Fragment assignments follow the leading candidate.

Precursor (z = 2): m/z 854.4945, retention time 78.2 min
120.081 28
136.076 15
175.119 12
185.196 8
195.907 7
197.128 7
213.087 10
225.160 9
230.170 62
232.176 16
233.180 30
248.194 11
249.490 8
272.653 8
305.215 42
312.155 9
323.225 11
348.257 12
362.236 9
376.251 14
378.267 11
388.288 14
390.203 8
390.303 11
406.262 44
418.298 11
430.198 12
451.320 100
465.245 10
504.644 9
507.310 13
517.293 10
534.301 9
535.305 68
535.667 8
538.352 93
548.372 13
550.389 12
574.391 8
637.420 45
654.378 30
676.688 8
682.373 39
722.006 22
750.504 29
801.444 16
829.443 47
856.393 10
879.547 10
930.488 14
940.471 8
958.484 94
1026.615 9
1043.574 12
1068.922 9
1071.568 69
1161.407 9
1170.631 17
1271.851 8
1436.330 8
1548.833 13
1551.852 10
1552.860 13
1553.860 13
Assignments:
m/z 451.32: y1+
m/z 538.35: y2+
m/z 637.42: y3+
m/z 750.50: y4+
m/z 879.55: y5+
m/z 1026.62: y6+
m/z 406.26: b1+
m/z 535.31: b2+
m/z 682.37: b3+
m/z 829.44: b4+
m/z 958.48: b5+
m/z 1071.57: b6+
m/z 1170.63: b7+
m/z 517.29: b2-H2O+
m/z 940.47: b5-H2O+
m/z 378.27: a1+
m/z 507.31: a2+
m/z 654.38: a3+
m/z 801.44: a4+
m/z 930.49: a5+
m/z 1043.57: a6+
m/z 390.20: FEL internal
m/z 120.08: imm F
m/z 305.22: intact tag
Peptide candidates:
1) (tmtpro)-TEFFELVSK(tmtpro) [99%]
PTMs: a TMTpro tag on the N-terminus and a TMTpro tag on K9
Chemical formula: C68[13C]14H128N12[15N]4O22
Precursor mass error: +0.3 ppm
Bonds covered: 8 of 8

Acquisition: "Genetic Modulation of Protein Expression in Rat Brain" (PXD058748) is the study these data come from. Source species: Rattus norvegicus. Sample details: material: whole brain. Protein digestion was performed with trypsin. Which instrument and fragmentation? Orbitrap Fusion and HCD.